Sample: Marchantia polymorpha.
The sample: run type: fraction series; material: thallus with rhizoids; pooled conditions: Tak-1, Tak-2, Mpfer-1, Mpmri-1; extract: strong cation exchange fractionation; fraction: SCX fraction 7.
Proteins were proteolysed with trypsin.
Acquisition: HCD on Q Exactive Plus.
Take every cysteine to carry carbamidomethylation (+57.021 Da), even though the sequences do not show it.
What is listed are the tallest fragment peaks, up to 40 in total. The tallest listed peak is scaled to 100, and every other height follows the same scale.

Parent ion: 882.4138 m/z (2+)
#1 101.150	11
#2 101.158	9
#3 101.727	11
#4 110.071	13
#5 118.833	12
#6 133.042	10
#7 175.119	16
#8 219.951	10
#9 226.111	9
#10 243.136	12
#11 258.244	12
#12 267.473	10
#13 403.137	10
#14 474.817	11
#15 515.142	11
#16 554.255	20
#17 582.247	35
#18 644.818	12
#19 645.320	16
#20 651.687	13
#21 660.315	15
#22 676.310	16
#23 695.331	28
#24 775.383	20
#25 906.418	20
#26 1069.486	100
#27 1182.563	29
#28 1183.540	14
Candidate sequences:
1) VTDEHIYMVVNAGCR [99%]
Modifications: only the fixed ones
Mass error: -0.0 ppm
Bonds covered: 7 of 14
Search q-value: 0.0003
Protein: Aminomethyltransferase, mitochondrial (AXG93_1474s1190, A0A176WBQ4)
Protein positions: 565-579
Observed mass: 1762.813 Da
Peak annotations: [(110.07, "imm. H"), (133.04, "imm. C(cam)"), (175.12, "y1"), (403.14, "internal-NAGC"), (554.26, "a5"), (582.25, "b5"), (660.32, "y11++"), (676.31, "y6"), (695.33, "b6"), (775.38, "y7"), (906.42, "y8"), (1069.49, "y9"), (1182.56, "y10")]